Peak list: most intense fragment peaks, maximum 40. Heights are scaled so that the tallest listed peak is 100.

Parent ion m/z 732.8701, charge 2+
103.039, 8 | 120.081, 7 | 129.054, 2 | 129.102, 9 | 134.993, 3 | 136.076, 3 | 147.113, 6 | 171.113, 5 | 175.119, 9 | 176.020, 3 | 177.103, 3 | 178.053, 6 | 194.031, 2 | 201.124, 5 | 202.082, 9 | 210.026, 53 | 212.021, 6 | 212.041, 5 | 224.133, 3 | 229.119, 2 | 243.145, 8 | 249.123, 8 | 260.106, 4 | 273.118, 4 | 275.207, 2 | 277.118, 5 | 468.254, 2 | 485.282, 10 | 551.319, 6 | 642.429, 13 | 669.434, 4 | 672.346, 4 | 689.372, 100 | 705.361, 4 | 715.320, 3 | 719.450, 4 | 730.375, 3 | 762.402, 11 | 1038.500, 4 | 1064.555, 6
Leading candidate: SNAQDETPIAYKK (prob. 90%)
Mods: none; Monoisotopic mass: 1463.7256 Da; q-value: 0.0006; Source protein: GTPase-activating protein BEM2/IPL2 (BEM2, P39960); Neutral mass: 1463.726 Da; Residues whose order the peaks leave open: S1-N2, D5-T7, P8-Y11
Peak assignments:
  129.10 y1-H2O
  136.08 imm Y
  147.11 y1
  202.08 b2
  273.12 b3
  275.21 y2
  719.45 y6
  1064.56 y9

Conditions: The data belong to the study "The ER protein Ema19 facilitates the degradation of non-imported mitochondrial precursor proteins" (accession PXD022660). The study covers Chlamydomonas reinhardtii and Saccharomyces cerevisiae. Sample details: material: cell lysate; medium: full medium with 2% glucose; extract: GFP-Trap co-immunoprecipitation, on-bead tryptic digest. Cleavage enzyme: trypsin. Measured on Q Exactive HF. Charge deconvolution was applied to those fragments whose charge was readable.